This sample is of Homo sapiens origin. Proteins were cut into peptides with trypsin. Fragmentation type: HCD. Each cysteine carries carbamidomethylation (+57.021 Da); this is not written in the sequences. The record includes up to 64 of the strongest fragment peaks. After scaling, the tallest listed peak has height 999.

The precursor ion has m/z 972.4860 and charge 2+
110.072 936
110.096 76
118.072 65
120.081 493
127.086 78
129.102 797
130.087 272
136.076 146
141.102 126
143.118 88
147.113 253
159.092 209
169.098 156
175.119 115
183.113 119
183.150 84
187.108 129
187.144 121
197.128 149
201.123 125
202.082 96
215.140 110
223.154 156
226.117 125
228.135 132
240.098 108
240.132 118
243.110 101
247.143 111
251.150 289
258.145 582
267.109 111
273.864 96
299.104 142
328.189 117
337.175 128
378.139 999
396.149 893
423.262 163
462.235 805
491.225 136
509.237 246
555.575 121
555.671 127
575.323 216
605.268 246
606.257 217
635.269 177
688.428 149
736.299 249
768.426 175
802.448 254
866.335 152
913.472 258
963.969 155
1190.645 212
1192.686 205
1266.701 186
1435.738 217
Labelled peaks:
110.07: imm H
120.08: imm F
129.10: y1-H2O
130.09: y1-NH3
147.11: y1
159.09: imm W
223.15: int. HL-CO
228.14: int. LN
243.11: int. QN
251.15: int. HL
258.15: y2-H2O
267.11: int. EH
378.14: b3-H2O
396.15: b3
462.24: y3
491.23: b4-H2O
509.24: b4
575.32: y4
605.27: b5-H2O
606.26: b5-NH3
736.30: b6-H2O
802.45: y6
913.47: y7-NH3
963.97: precursor-NH3²⁺
1190.65: y9
1435.74: y11
Best candidate: EEHLNMFIQNLLWEK, probability 99%
Mods: none
Molecular formula: C89H134N22O25S
Theoretical neutral mass: 1942.9611 Da
Precursor neutral mass: 1942.957 Da
Order not shown by the fragments: E1-H3, N5-M6, F7-Q9, N10-L11, W13-E14